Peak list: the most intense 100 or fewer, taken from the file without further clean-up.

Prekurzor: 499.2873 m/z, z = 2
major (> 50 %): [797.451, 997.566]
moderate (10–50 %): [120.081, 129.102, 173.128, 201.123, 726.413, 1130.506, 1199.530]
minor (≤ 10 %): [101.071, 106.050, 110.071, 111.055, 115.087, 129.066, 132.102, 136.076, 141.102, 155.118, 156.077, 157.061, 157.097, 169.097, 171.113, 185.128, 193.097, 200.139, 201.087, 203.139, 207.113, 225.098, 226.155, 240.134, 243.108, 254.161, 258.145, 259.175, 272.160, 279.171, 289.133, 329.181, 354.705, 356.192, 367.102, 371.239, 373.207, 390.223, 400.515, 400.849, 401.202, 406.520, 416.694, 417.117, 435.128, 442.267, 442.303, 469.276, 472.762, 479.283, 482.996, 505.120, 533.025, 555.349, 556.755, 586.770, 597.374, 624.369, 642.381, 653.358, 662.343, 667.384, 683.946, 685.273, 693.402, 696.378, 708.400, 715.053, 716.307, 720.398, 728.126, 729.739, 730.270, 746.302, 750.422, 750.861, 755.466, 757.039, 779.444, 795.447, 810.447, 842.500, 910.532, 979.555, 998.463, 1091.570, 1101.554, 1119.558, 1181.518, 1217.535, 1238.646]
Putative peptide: SLAEKLLSH [99%]
Mods: none
Intensity explained: 59%
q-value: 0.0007
Measured neutral mass: 996.560 Da
Residues whose order the peaks leave open: none
Peak annotations: 110.07 is imm H; 156.08 is y1; 173.13 is a2; 201.12 is b2; 225.10 is y2-H2O; 243.11 is y2; 272.16 is b3; 329.18 is internal-AEK; 354.71 is y6-H2O++; 356.19 is y3; 373.21 is a4; 390.22 is y7-H2O++; 401.20 is b4; 442.27 is internal-LAEK; 442.30 is internal-KLLS; 469.28 is y4; 597.37 is y5; 624.37 is b6-H2O; 642.38 is b6; 708.40 is y6-H2O; 726.41 is y6; 755.47 is b7; 779.44 is y7-H2O; 797.45 is y7; 842.50 is b8; 910.53 is y8; 997.57 is precursor

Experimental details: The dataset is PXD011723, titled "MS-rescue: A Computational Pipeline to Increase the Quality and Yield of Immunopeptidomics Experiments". organism=Homo sapiens. Immunopeptidomics of the Jurkat T-cell leukemia line, in which HLA class I peptides were isolated after cell lysis with different detergents at concentrations above or below their critical micelle concentration. The data serve to test a computational pipeline that refines peptide-spectrum assignment using the HLA allele binding specificities of the cell line. The sample: strain: Jurkat; material: cells; health: T-cell acute lymphoblastic leukemia; treatment: lysis with sodium deoxycholate; dose: 0.25% (w/v); extract: HLA class I immunoprecipitation (W6/32); fraction: pooled odd fractions. Protease digestion: not performed. Run on Orbitrap Fusion Lumos.